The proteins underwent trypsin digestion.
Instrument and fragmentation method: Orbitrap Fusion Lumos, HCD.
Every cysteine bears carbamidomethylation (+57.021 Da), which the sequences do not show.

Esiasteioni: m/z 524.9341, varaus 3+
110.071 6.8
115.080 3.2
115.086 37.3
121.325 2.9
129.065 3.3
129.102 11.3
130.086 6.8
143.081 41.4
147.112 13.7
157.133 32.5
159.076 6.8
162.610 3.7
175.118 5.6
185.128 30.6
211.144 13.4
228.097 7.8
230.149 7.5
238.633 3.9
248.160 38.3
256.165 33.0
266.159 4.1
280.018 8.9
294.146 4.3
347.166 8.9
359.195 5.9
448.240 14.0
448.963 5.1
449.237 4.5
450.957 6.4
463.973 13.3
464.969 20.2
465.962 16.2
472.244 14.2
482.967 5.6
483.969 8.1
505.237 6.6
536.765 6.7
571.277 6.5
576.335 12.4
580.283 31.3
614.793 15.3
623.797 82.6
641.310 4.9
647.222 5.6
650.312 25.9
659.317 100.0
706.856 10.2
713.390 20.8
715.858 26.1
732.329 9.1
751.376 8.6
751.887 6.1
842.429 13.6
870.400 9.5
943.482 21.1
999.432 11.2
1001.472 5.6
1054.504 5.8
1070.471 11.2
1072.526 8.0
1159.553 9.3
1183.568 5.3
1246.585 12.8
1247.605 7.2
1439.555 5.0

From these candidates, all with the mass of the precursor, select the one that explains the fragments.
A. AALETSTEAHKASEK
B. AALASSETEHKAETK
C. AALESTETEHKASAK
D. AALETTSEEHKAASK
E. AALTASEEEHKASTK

B = AALASSETEHKAETK. Count the b and y ions that match: 6 for A, 19 for B, 7 for C, 6 for D and 7 for E.

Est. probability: 99%
Peak identities: y12^2 at 659.32; y11^2 at 623.80; b2 at 143.08; y2 at 248.16; a2 at 115.09; b3 at 256.17; internal-AL-CO at 157.13; y10^2 at 580.28; internal-AL at 185.13; y13^2 at 715.86; y12-H2O^2 at 650.31; y8 at 943.48; y6 at 713.39; y11-H2O^2 at 614.79; y8^2 at 472.24; y4 at 448.24; y1 at 147.11; y7 at 842.43; y11 at 1246.59; y5 at 576.34; y1-H2O at 129.10; y13-H2O^2 at 706.86; y10 at 1159.55; y14^2 at 751.38; y9 at 1072.53; y2-H2O at 230.15; immonium H at 110.07; internal-AS at 159.08; y1-NH3 at 130.09; y9^2 at 536.77; y10-H2O^2 at 571.28; y3-H2O at 359.20; y9-H2O at 1054.50; internal-HK at 266.16